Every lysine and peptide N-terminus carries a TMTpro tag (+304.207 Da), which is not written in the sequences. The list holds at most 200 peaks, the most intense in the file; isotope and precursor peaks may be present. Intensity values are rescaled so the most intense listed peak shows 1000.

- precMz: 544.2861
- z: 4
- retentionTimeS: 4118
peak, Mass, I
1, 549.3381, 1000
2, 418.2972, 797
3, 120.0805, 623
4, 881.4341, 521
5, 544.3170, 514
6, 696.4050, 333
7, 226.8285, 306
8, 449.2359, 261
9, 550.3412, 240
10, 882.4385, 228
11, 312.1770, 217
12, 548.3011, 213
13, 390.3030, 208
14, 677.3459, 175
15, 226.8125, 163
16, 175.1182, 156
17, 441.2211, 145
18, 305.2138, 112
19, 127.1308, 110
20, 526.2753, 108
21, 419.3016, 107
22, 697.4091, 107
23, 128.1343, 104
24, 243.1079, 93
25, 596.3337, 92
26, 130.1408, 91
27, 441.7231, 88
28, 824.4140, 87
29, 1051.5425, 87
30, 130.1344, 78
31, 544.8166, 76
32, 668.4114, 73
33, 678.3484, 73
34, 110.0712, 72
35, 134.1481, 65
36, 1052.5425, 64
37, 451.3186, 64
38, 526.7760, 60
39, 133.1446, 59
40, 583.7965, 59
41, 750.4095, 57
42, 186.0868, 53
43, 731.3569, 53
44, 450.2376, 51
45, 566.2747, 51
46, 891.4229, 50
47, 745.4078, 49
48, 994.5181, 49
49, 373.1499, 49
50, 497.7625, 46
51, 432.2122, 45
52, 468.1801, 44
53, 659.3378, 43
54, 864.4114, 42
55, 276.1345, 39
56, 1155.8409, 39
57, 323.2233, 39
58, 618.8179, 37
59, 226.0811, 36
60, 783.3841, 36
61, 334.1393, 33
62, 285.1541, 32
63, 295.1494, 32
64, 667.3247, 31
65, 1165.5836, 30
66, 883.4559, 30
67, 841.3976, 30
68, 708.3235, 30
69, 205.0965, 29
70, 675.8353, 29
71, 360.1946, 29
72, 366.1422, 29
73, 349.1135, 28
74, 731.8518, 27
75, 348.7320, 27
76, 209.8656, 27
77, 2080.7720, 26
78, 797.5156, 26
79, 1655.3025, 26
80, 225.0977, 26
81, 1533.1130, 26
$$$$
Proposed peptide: IMFQNANGLGFEVHHR
Match confidence: very high
Error: -1.0 ppm | Matched intensity: 78% | Bonds covered: 15 of 15 | Taxon: Bdellovibrio bacteriovorus | Observed mass: 2173.115 Da | Stretches of unproven order: none
Assignments: 175.1182 (y1); 312.1770 (y2); 449.2359 (y3); 548.3011 (y4); 677.3459 (y5); 824.4140 (y6); 881.4341 (y7); 441.2211 (y7(2+)); 994.5181 (y8); 497.7625 (y8(2+)); 1051.5425 (y9); 526.2753 (y9(2+)); 1165.5836 (y10); 618.8179 (y11(2+)); 675.8353 (y12(2+)); 418.2972 (b1); 549.3381 (b2); 696.4050 (b3); 295.1494 (y2-17); 432.2122 (y3-17); 659.3378 (y5-18); 864.4114 (y7-17); 667.3247 (y12-17(2+)); 731.3569 (y13-17(2+)); 390.3030 (a1); 668.4114 (a3); 186.0868 (internal-NA); 205.0965 (internal-GF); 243.1079 (internal-QN); 276.1345 (internal-FQ); 285.1541 (internal-NGL); 334.1393 (internal-GFE); 110.0712 (imm H); 120.0805 (imm F); 305.2138 (intact tag); 127.1308 (reporter); 128.1343 (reporter); 130.1344 (reporter); 130.1408 (reporter); 133.1446 (reporter); 134.1481 (reporter); 419.3016 (b1+i); 441.7231 (y7(2+)+i); 450.2376 (y3+i); 526.7760 (y9(2+)+i); 550.3412 (b2+i); 678.3484 (y5+i); 697.4091 (b3+i); 731.8518 (y13-17(2+)+i); 882.4385 (y7+i); 1052.5425 (y9+i)

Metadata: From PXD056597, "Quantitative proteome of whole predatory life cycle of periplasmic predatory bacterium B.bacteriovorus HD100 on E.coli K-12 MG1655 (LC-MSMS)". The sample analysed here came from Bdellovibrio bacteriovorus HD100. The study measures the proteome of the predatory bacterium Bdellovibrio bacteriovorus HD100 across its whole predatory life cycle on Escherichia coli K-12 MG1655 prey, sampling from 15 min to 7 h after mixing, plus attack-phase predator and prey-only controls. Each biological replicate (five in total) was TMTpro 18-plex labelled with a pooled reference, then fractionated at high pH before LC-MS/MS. Experimental condition: strain: HD100 and K-12 MG1655; material: cell pellet; genotype: wild type; medium: Ca/HEPES buffer. Digested with trypsin. Instrument of acquisition: Orbitrap Fusion Lumos.